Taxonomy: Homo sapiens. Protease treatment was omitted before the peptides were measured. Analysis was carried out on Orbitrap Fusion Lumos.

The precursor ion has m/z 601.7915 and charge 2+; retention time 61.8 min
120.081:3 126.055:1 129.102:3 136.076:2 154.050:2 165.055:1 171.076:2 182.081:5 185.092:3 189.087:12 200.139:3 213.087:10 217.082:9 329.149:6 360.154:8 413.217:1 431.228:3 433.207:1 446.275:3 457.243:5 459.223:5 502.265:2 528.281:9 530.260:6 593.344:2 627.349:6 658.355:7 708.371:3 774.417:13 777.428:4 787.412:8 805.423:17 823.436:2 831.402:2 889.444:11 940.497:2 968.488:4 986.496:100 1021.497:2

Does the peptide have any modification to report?
Negative.

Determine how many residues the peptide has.
Its length is 10 residues.

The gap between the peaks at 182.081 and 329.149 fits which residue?
Delta = 147.068; match: phenylalanine (F) (residue mass 147.068).

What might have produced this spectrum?
SEPDFVAKFY
Probability: 99%
Alternatives: none close

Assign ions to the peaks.
182.081 = y1 | 329.149 = y2 | 457.243 = y3 | 528.281 = y4 | 627.349 = y5 | 774.417 = y6 | 889.444 = y7 | 986.496 = y8 | 217.082 = b2 | 1021.497 = b9 | 968.488 = y8-H2O | 189.087 = a2 | 185.092 = internal PD-CO | 200.139 = internal AK | 213.087 = internal PD | 360.154 = internal PDF | 433.207 = internal DFVA | 446.275 = internal FVAK | 459.223 = internal PDFV | 530.260 = internal PDFVA | 658.355 = internal PDFVAK | 120.081 = F immonium | 136.076 = Y immonium

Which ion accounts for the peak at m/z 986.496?
m/z 986.496: y8, the last 8 residues (PDFVAKFY), charge 1+.